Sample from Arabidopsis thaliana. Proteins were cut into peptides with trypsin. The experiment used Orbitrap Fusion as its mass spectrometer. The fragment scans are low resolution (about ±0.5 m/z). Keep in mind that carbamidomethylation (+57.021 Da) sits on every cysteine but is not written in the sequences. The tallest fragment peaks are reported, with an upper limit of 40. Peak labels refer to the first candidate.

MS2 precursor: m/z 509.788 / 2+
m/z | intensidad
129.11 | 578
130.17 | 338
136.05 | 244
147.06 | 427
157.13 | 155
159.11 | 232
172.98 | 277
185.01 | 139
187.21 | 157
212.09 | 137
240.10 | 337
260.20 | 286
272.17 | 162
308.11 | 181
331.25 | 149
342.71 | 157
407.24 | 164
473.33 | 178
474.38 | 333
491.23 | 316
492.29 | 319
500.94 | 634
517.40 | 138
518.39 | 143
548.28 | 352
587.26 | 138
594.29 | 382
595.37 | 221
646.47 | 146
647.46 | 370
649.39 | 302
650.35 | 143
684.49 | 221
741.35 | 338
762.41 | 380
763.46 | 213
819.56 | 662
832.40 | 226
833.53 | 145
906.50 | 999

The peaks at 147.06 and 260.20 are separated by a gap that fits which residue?
The observed gap, 113.14, agrees with the residue mass of leucine or isoleucine (L/I), 113.08.

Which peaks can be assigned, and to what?
y1+ +K: 147.06
y2+ +L: 260.20
y3+ +F: 407.24
y5+ +NQ: 649.39
y6+ +L: 762.41
y1-H2O+: 129.11
b2-NH3+: 240.10
b5-H2O+: 594.29
b6-H2O+: 741.35
p-H2O++: 500.94
y5+ iso1: 650.35
y6+ iso1: 763.46

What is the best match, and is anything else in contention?
QQLNQFLK (99%)